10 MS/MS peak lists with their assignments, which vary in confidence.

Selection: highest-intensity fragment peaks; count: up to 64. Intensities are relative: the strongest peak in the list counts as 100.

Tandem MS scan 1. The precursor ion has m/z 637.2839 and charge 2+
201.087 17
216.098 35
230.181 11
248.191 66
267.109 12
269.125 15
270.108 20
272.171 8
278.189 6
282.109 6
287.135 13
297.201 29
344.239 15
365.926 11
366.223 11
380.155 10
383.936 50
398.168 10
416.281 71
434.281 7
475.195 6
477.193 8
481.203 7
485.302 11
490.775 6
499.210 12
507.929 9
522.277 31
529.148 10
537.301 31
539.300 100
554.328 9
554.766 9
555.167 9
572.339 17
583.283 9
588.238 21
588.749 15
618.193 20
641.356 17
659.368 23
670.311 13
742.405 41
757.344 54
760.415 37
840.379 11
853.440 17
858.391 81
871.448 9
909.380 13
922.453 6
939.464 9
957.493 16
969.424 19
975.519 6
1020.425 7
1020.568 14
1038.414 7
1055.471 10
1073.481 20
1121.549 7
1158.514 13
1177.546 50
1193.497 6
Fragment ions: 248.191 -> y2 +PK[+4.0251], 416.281 -> y4 +PA, 583.283 -> y5 +S[+79.9663], 670.311 -> y6 +S, 757.344 -> y7 +S, 858.391 -> y8 +T, 1073.481 -> y10 +SQ, 201.087 -> b2 +EA, 230.181 -> y2-H2O, 485.302 -> y5-H3PO4, 572.339 -> y6-H3PO4, 659.368 -> y7-H3PO4, 760.415 -> y8-H3PO4, 840.379 -> y8-H2O, 969.424 -> y9-NH3, 1055.471 -> y10-H2O, 270.108 -> b3-H2O, 398.168 -> b4-H2O, 216.098 -> internal SQ, 269.125 -> internal ASQ-H2O, 287.135 -> internal ASQ
Proposed peptide: EASQTSSS[+79.9663]PAPK[+4.0251]
Est. probability: 98%
Lower-ranked matches: none close
Cleavages seen: 7 of 11
Precursor neutral mass: 1272.553 Da

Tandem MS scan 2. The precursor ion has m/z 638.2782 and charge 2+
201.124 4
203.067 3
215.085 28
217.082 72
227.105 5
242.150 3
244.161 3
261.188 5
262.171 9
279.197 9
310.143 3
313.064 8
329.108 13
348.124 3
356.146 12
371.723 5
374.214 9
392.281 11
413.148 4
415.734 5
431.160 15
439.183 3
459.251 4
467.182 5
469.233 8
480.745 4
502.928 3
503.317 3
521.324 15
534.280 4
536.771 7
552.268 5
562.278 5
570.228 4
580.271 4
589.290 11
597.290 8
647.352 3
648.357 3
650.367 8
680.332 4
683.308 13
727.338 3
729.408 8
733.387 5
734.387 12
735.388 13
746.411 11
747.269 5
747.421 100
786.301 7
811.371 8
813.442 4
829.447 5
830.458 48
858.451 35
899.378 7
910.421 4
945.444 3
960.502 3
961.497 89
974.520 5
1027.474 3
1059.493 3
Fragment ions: 279.197 -> y2 +QK[+4.0251], 392.281 -> y3 +L, 521.324 -> y4 +E, 650.367 -> y5 +E, 747.421 -> y6 +P, 374.214 -> y6^2, 217.082 -> b2 +SE, 348.124 -> b3 +M, 261.188 -> y2-H2O, 262.171 -> y2-NH3, 503.317 -> y4-H2O, 729.408 -> y6-H2O, 830.458 -> y7-H3PO4, 910.421 -> y7-H2O, 415.734 -> y7-H3PO4^2, 961.497 -> y8-H3PO4, 431.160 -> b4-H3PO4, 786.301 -> b7-H3PO4, 899.378 -> b8-H3PO4, 589.290 -> prec-H3PO4^2, 227.105 -> internal PE, 242.150 -> internal LQ, 313.064 -> internal MT[+79.9663], 356.146 -> internal PEE, 469.233 -> internal PEEL, 597.290 -> internal PEELQ
Proposed peptide: SEMT[+79.9663]PEELQK[+4.0251]
Est. probability: 99%
Lower-ranked matches: none close
Cleavages seen: 7 of 9
Precursor neutral mass: 1274.542 Da

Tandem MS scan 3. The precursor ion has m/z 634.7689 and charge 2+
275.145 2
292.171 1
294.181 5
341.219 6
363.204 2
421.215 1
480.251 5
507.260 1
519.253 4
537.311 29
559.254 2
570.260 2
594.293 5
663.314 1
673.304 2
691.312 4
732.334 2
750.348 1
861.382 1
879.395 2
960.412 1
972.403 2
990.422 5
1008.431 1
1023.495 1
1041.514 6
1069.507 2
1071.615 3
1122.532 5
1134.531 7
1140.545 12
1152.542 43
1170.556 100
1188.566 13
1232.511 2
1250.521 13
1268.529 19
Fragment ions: 480.251 -> y4, 594.293 -> y5 +N, 292.171 -> b2 +ER[+6.0201], 421.215 -> b3 +E, 663.314 -> y6-H3PO4, 750.348 -> y7-H3PO4, 879.395 -> y8-H3PO4, 1041.514 -> y9-H3PO4, 275.145 -> b2-NH3, 691.312 -> b6-H3PO4, 990.422 -> b9-H3PO4, 1268.529 -> prec
Proposed peptide: ER[+6.0201]ESS[+79.9663]NPSDR[+6.0201]
Est. probability: 65%
Lower-ranked matches: ER[+6.0201]ES[+79.9663]SNPSDR[+6.0201] 25%
The fragments leave the site open.
Precursor neutral mass: 1267.523 Da

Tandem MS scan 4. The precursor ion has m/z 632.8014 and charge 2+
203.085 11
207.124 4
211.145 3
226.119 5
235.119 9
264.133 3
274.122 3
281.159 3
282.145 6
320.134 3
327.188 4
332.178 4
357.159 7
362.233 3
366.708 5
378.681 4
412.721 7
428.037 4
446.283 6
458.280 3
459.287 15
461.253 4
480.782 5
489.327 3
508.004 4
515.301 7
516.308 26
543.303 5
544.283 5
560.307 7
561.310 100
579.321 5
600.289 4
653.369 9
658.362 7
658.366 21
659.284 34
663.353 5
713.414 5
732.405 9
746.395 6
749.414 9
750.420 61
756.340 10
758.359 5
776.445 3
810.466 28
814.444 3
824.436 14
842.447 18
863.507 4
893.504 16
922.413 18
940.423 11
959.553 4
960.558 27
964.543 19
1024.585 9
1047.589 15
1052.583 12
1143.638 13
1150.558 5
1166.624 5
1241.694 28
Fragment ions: 713.414 -> y7, 810.466 -> y8 +P, 203.085 -> b2 +MA, 274.122 -> b3 +A, 893.504 -> y9-H3PO4, 964.543 -> y10-H3PO4, 357.159 -> b4-H3PO4
Proposed peptide: MAAT[+79.9663]PGAATYVK[+4.0251]
Est. probability: 75%
Lower-ranked matches: none close
Precursor neutral mass: 1263.588 Da

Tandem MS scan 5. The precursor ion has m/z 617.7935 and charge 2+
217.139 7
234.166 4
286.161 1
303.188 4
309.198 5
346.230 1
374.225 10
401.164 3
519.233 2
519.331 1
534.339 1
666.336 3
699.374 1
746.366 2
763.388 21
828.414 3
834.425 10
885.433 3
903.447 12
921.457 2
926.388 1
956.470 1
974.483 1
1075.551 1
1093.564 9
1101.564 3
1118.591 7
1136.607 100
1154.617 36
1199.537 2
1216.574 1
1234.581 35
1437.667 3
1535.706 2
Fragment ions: 309.198 -> y3 +GAR[+6.0201], 666.336 -> y6 +PME, 763.388 -> y7 +P, 834.425 -> y8 +A, 234.166 -> b2 +AR[+6.0201], 401.164 -> b3 +S[+79.9663], 926.388 -> b8, 746.366 -> y7-NH3, 903.447 -> y9-H3PO4, 217.139 -> b2-NH3, 303.188 -> b3-H3PO4, 374.225 -> b4-H3PO4, 699.374 -> b7-H3PO4, 828.414 -> b8-H3PO4, 885.433 -> b9-H3PO4, 956.470 -> b10-H3PO4, 1234.581 -> prec
Proposed peptide: AR[+6.0201]S[+79.9663]APPMEGAR[+6.0201]
Est. probability: 99%
Lower-ranked matches: none close
Cleavages seen: 5 of 10
Precursor neutral mass: 1233.572 Da

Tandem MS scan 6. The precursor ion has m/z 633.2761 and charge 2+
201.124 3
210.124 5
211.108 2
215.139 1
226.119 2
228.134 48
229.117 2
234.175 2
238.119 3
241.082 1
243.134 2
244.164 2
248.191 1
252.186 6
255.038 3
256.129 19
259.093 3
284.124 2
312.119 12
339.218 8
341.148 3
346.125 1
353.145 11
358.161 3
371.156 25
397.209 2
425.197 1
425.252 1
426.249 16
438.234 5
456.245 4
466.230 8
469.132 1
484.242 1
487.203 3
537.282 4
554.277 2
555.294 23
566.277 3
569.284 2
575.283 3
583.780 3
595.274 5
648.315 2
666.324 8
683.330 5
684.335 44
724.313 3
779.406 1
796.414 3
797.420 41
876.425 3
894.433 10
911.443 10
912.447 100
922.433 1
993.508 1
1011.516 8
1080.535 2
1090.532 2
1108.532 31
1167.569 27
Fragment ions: 252.186 -> y2 +TK[+4.0251], 339.218 -> y3 +S, 426.249 -> y4 +S, 555.294 -> y5 +E, 684.335 -> y6 +E, 797.420 -> y7 +L, 912.447 -> y8 +D, 1011.516 -> y9 +V, 255.038 -> b2 +SS[+79.9663], 469.132 -> b4 +VD, 234.175 -> y2-H2O, 537.282 -> y5-H2O, 666.324 -> y6-H2O, 779.406 -> y7-H2O, 894.433 -> y8-H2O, 993.508 -> y9-H2O, 1080.535 -> y10-H3PO4, 256.129 -> b3-H3PO4, 371.156 -> b4-H3PO4, 484.242 -> b5-H3PO4, 201.124 -> internal DL-CO, 215.139 -> internal LE-CO, 229.117 -> internal DL, 241.082 -> internal EE-H2O, 243.134 -> internal LE, 259.093 -> internal EE, 346.125 -> internal EES, 358.161 -> internal DLE, 487.203 -> internal DLEE
Proposed peptide: SS[+79.9663]VDLEESSTK[+4.0251]
Est. probability: 75%
Lower-ranked matches: S[+79.9663]SVDLEESSTK[+4.0251] 25%
The fragments leave the site open.
Precursor neutral mass: 1264.538 Da

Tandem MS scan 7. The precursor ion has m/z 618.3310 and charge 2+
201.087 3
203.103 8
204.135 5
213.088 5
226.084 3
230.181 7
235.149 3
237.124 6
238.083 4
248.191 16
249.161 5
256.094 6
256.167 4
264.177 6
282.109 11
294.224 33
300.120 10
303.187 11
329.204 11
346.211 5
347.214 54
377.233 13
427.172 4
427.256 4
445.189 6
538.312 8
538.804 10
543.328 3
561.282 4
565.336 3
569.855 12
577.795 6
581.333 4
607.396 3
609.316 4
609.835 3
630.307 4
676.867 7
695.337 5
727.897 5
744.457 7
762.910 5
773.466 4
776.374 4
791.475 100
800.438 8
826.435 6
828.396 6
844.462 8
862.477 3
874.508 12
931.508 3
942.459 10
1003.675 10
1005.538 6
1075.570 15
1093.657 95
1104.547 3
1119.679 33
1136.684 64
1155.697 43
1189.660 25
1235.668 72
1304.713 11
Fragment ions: 294.224 -> y2 +IR[+6.0201], 581.333 -> y5 +SAE, 791.475 -> y7 +PL, 264.177 -> b2 +R[+6.0201]T, 445.189 -> b3 +T[+79.9663], 773.466 -> y7-H2O, 874.508 -> y8-H3PO4, 347.214 -> b3-H3PO4, 844.462 -> b8-H3PO4
Proposed peptide: R[+6.0201]TT[+79.9663]PLSAEIR[+6.0201]
Est. probability: 50%
Lower-ranked matches: none close
Precursor neutral mass: 1234.647 Da

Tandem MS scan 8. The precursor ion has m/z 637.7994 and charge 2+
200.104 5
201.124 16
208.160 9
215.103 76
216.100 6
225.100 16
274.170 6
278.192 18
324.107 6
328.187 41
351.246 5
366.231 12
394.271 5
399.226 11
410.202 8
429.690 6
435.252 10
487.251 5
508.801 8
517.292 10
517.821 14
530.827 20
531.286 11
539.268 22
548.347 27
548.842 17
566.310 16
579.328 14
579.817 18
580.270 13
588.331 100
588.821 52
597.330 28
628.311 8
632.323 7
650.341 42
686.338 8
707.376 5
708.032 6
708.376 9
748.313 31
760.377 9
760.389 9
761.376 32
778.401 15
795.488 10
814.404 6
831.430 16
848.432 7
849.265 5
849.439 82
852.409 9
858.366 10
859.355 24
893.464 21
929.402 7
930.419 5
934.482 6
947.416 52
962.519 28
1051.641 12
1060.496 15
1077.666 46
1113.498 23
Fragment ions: 208.160 -> y2 +GK[+4.0251], 366.231 -> y4 +GT, 748.313 -> y7 +SQS[+79.9663], 947.416 -> y9 +AQ, 1060.496 -> y10 +I, 215.103 -> b2 +DV, 328.187 -> b3 +I, 399.226 -> b4 +A, 435.252 -> y5-H3PO4, 650.341 -> y7-H3PO4, 778.401 -> y8-H3PO4, 858.366 -> y8-H2O, 859.355 -> y8-NH3, 429.690 -> y8-H2O^2, 849.439 -> y9-H3PO4, 929.402 -> y9-H2O, 962.519 -> y10-H3PO4, 200.104 -> internal AQ, 216.100 -> internal QS
Proposed peptide: DVIAQSQS[+79.9663]GTGK[+4.0251]
Est. probability: 80%
Lower-ranked matches: DVIAQS[+79.9663]QSGTGK[+4.0251] 15%
The fragments leave the site open.
Precursor neutral mass: 1273.584 Da

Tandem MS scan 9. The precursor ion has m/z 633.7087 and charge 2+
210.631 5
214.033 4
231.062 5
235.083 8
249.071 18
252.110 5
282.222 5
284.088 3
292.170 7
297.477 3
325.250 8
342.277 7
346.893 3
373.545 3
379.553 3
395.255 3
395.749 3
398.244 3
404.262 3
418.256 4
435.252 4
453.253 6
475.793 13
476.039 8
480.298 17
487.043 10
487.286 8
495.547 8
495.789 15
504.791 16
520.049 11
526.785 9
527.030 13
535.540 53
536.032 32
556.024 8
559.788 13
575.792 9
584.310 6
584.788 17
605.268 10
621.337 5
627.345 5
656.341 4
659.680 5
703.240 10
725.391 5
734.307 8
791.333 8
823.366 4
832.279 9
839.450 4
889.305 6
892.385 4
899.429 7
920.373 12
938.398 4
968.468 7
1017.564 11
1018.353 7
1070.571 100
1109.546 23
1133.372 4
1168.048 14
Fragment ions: 249.071 -> y2 +DD, 292.170 -> b2 +R[+6.0201]E, 703.240 -> b5 +T[+79.9663]DD, 832.279 -> b6 +E, 889.305 -> b7 +G, 1018.353 -> b8 +E, 1133.372 -> b9 +D, 231.062 -> y2-H2O, 605.268 -> b5-H3PO4, 734.307 -> b6-H3PO4, 791.333 -> b7-H3PO4, 920.373 -> b8-H3PO4
Proposed peptide: R[+6.0201]ET[+79.9663]DDEGEDD
Est. probability: 99%
Lower-ranked matches: none close
Cleavages seen: 6 of 9
Precursor neutral mass: 1265.403 Da

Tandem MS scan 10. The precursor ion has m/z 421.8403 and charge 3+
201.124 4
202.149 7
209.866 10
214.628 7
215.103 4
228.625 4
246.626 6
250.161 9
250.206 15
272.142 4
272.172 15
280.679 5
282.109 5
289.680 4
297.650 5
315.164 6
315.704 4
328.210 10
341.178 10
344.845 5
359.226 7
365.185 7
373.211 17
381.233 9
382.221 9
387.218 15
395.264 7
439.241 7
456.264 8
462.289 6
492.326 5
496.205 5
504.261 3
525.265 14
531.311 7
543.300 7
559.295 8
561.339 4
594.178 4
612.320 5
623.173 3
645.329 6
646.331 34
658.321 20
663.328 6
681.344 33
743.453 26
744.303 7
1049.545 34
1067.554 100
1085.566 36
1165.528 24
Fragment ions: 328.210 -> y2 +FR[+6.0201], 456.264 -> y3 +Q, 543.300 -> y4 +S, 250.161 -> b2 +R[+6.0201]S, 387.218 -> b3 +H, 439.241 -> y3-NH3, 612.320 -> y5-H3PO4, 228.625 -> b4-H3PO4^2, 359.226 -> a3
Proposed peptide: R[+6.0201]SHS[+79.9663]S[+79.9663]SQFR[+6.0201]
Est. probability: 70%
Lower-ranked matches: R[+6.0201]SHS[+79.9663]SS[+79.9663]QFR[+6.0201] 20%
The fragments leave the site open.
Precursor neutral mass: 1262.499 Da

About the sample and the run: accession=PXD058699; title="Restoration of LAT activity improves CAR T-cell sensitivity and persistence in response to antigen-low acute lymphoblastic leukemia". Species sampled: Homo sapiens. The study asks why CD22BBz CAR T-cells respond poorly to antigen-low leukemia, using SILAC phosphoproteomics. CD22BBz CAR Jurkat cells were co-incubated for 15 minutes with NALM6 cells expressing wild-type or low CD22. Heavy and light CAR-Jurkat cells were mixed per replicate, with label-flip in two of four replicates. The proteins had been digested by trypsin. Data were collected on Q Exactive HF-X. Fragment m/z values are singly charged equivalents where a charge could be assigned, and as recorded otherwise.